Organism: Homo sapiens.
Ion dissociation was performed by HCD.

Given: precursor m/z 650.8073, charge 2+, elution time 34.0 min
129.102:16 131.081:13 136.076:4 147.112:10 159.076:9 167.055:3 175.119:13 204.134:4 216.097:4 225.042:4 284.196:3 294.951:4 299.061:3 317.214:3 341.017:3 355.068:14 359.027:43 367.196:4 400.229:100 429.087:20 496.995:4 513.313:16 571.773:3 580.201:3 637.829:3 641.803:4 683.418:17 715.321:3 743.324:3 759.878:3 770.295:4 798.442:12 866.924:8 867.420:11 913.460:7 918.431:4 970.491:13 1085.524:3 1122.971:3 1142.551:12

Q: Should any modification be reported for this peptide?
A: Affirmative: deamidation on N4.

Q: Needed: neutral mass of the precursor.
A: By the relation M = (m/z − 1.00728) × 2, M is 1299.600 Da.

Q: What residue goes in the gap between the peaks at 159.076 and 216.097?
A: A difference of 57.021 is observed; it matches glycine (G), residue mass 57.021.

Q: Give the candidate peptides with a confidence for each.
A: SAGN(+0.98)GDDGLIPQR
Match probability: 99%

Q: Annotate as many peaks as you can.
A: 131.081 a_2, 159.076 b_2, 175.119 y_1, 216.097 b_3, 284.196 internal GLI, 400.229 y_3, 513.313 y_4, 571.773 y_11^2, 641.803 precursor-18^2, 683.418 y_6, 770.295 b_9-18, 798.442 y_7, 970.491 y_9, 1085.524 y_10

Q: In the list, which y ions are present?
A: y1, y3, y4, y6, y7, y9, y10 and y11.